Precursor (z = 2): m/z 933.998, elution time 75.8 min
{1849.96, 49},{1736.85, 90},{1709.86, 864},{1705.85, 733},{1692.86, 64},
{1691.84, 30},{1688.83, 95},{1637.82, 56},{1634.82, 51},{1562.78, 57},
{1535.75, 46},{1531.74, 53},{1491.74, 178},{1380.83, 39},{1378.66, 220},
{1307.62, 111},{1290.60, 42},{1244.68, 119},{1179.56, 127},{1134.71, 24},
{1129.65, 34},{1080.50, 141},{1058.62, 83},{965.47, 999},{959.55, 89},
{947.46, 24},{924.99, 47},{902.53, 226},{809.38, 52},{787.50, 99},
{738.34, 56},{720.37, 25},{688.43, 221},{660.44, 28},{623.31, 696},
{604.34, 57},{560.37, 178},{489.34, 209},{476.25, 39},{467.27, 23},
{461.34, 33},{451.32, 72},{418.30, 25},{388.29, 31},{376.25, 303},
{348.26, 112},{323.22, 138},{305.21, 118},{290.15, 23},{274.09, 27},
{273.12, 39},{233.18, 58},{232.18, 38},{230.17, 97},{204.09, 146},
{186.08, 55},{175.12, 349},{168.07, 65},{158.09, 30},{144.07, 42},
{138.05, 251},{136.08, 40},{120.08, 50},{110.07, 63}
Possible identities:
* [+304.2071]-ALAQVDGVADFSVDR [confident, 99%]
PTMs: a TMTpro tag on the N-terminus | Elemental formula: C75[13C]7H132N20[15N]2O27 | Monoisotopic mass: 1865.9808 Da | Cleavages seen: 13 of 14 | From protein: Oxygen-dependent coproporphyrinogen-III oxidase, mitochondrial (Cpox, Q3B7D0) | Position in protein: 155-169 | Residues whose order the peaks leave open: S12-V13
Fragment ions:
ion	m/z
imm F	120.08
y1-NH3	158.09
y1	175.12
y2-NH3	273.12
y2	290.15
cleaved tag	305.21
a1	348.26
b1	376.25
a2	461.34
y4	476.25
b2	489.34
b3	560.37
y5	623.31
a4	660.44
b4	688.43
y6	738.34
b5	787.50
y7	809.38
b6	902.53
parent-H2O++	924.99
y9-H2O	947.46
b7	959.55
y9	965.47
b8	1058.62
y10	1080.50
b9	1129.65
y11	1179.56
b10	1244.68
y12-NH3	1290.60
y12	1307.62
y13	1378.66
y14	1491.74

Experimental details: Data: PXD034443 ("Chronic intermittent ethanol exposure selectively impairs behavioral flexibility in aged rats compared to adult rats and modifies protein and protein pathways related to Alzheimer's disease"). The sample was taken from Rattus norvegicus. Sample details: material: hippocampus; time: aged (70 weeks old at start); tmt mix: ethanol gavage and water gavage rats; fraction: 20. Digestion of the proteins employed trypsin. Instrument | Q Exactive HF.